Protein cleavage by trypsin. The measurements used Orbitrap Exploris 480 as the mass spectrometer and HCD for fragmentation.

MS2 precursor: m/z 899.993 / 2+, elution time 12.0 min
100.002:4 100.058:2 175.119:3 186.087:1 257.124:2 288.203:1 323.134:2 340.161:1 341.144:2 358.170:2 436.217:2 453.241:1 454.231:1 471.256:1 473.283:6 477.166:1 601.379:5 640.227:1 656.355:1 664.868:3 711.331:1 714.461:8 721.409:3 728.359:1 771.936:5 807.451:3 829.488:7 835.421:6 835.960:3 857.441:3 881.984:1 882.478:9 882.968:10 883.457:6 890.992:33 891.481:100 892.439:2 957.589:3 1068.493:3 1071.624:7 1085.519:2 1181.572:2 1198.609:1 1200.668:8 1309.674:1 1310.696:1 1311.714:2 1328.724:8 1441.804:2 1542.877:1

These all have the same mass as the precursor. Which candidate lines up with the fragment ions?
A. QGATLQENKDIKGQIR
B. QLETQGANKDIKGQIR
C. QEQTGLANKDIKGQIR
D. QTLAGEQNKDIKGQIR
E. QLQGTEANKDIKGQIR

(A)

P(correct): 0.99
Assigned peaks:
  175.12 y1
  186.09 b2
  257.12 b3
  288.20 y2
  340.16 b4-H2O
  341.14 b4-NH3
  358.17 b4
  453.24 b5-H2O
  454.23 b5-NH3
  471.26 b5
  473.28 y4
  601.38 y5
  656.36 y11-NH3²⁺
  664.87 y11²⁺
  711.33 b7-NH3
  714.46 y6
  721.41 y12²⁺
  728.36 b7
  771.94 y13²⁺
  807.45 y14²⁺
  829.49 y7
  835.96 y15²⁺
  890.99 precursor-H2O²⁺
  891.48 precursor-NH3²⁺
  957.59 y8
  1068.49 b10-NH3
  1071.62 y9
  1085.52 b10
  1181.57 b11-NH3
  1198.61 b11
  1200.67 y10
  1309.67 b12-NH3
  1328.72 y11
  1441.80 y12